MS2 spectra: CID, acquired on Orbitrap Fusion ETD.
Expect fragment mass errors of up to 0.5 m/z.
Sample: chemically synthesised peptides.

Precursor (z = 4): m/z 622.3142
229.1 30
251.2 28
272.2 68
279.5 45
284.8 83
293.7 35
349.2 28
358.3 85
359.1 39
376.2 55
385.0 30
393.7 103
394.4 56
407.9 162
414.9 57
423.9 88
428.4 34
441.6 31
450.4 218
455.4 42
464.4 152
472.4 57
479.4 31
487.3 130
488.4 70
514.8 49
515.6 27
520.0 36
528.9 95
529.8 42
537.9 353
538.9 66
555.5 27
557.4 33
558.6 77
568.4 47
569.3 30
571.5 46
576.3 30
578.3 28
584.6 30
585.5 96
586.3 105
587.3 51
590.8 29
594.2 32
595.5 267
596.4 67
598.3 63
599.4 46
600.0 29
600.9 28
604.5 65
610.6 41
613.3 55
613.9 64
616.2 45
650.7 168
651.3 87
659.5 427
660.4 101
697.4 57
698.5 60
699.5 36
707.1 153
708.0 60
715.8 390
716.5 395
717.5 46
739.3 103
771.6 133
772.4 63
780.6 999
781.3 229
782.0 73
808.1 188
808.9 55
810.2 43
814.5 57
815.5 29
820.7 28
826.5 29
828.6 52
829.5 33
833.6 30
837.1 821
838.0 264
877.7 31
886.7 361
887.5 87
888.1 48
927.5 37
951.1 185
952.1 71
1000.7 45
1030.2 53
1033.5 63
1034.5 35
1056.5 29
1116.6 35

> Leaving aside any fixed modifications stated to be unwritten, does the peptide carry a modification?
Yes. To be listed: carbamidomethylation on C15.

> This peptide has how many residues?
20 amino acid residues.

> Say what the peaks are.
y3 +RPR = 428.4 | y4 +E = 557.4 | y6++ +C[+57.0215]E = 423.9 | y8++ +VE = 537.9 | y10++ +QD = 659.5 | y11++ +L = 715.8 | y12++ +E = 780.6 | y13++ +I = 837.1 | y14++ +V = 886.7 | y15++ +E = 951.1 | b4 = 487.3 | b5 +V = 586.3 | b6++ +E = 358.3 | b7 +V = 814.5 | b7++ = 407.9 | b8 +I = 927.5 | b8++ = 464.4 | b9++ +E = 528.9 | b10++ +L = 585.5 | b12++ or y11-H2O++ = 707.1 | y18+++ or b18+++ = 739.3 | b5 isotope = 587.3 | b7 isotope = 815.5

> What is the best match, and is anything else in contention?
RDSKVEVIELQDVEC[+57.0215]EERPR
Confidence in the match: very strong, 99%
Next best: none close

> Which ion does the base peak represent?
The annotation at m/z 780.6 is y12++, which stands for the last 12 residues (ELQDVECEERPR), charge 2+.